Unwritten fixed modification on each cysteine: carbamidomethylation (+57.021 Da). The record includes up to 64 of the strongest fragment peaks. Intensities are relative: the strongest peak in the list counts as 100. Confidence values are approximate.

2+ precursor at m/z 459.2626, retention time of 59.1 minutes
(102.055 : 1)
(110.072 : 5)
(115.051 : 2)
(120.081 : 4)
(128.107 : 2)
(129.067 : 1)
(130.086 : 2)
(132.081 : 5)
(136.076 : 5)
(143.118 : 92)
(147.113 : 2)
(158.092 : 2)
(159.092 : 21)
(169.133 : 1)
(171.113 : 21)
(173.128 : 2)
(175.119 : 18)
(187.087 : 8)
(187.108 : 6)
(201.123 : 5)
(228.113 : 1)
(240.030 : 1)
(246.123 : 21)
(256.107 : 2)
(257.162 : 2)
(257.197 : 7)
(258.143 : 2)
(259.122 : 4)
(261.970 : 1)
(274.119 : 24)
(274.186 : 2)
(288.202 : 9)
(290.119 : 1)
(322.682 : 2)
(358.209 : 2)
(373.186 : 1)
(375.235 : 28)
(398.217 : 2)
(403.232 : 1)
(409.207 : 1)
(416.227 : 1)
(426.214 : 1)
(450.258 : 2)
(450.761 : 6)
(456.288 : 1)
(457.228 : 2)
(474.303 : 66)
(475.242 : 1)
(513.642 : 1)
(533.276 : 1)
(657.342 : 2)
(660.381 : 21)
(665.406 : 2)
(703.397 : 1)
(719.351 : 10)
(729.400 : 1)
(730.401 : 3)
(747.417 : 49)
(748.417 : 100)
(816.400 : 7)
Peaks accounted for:
175.119 → y1
274.186 → y2
375.235 → y3
474.303 → y4
660.381 → y5
747.417 → y6
171.113 → b2
258.143 → b3
158.092 → y1-NH3
257.162 → y2-NH3
358.209 → y3-NH3
456.288 → y4-H2O
729.400 → y6-H2O
426.214 → b4-H2O
143.118 → a2
450.258 → parent-H2O++
173.128 → int IS-CO
201.123 → int IS
246.123 → int SW-CO
256.107 → int SW-H2O
274.119 → int SW
373.186 → int SWV
159.092 → W immonium
Best hit: GISWVTVR, confident
Chemical formula: C42H68N12O11
Precursor mass error: -2.6 ppm
Explained intensity: 65%
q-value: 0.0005
From protein: Male fertility factor kl3 (kl-3, A8Y5B7)
Location: 4204-4211
Protein's organism: Drosophila melanogaster
Precursor neutral mass: 916.511 Da
Order not fixed by the main ion series: G1-I2

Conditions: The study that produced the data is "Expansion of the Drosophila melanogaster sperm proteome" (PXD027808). Taxonomy: Drosophila melanogaster. Sperm in LDS buffer with reducing agent, 1D SDS-PAGE, in-gel trypsin digestion; nano C18 EASY-spray column, 120 min acetonitrile gradient; Q Exactive, data-dependent Top 20 MS/MS. Recorded for this sample: strain: w1118; material: sperm from seminal vesicles; time: 7 days old; medium: cornmeal medium. The proteins had been digested by trypsin. The measurements were made on Q Exactive.